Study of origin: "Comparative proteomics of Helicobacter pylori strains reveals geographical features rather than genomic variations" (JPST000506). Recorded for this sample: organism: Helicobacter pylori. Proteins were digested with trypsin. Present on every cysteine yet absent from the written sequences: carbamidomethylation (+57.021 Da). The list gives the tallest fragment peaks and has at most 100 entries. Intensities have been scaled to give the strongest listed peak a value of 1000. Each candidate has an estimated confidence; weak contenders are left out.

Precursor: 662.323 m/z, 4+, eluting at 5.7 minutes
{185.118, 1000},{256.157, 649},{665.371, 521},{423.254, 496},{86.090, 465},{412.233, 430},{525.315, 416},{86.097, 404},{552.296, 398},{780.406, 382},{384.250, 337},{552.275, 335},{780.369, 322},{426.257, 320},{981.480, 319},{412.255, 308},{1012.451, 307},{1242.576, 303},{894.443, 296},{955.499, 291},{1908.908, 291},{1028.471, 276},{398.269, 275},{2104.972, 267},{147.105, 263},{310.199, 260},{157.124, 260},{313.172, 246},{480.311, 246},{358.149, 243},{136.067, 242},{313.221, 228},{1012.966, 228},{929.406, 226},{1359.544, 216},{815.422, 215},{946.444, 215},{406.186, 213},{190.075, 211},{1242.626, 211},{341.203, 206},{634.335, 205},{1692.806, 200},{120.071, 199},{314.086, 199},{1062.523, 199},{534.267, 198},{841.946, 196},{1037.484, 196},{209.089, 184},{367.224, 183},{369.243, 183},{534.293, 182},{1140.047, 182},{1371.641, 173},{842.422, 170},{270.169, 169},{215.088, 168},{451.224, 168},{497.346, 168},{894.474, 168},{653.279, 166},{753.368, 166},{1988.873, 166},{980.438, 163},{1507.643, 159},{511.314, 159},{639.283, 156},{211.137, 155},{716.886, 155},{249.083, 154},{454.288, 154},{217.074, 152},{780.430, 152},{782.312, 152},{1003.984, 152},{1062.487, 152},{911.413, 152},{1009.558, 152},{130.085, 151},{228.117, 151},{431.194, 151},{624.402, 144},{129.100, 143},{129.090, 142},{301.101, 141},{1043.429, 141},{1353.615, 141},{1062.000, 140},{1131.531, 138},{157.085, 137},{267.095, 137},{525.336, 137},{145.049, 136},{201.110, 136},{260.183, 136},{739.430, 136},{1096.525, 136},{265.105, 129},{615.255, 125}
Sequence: LAALGVVDNAITHEFNSNDLEYLK [very strong]
Mods: none | Elemental formula: C118H184N30O39 | Theoretical neutral mass: 2645.3337 Da | Backbone bonds with an ion: 14 of 23 | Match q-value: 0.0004
Ion assignments:
mz,ion
86.097,imm. L/I
129.100,y1-H2O
130.085,y1-NH3
256.157,b3
369.243,b4
398.269,a5
406.186,internal LEY
423.254,y3
426.257,b5
525.336,b6
534.293,y4-H2O
552.296,y4
624.402,b7
665.371,y5
739.430,b8
780.406,y6
894.443,y7
981.480,y8
1242.576,y10
1353.615,y11-H2O
1371.641,y11
2104.972,y18-NH3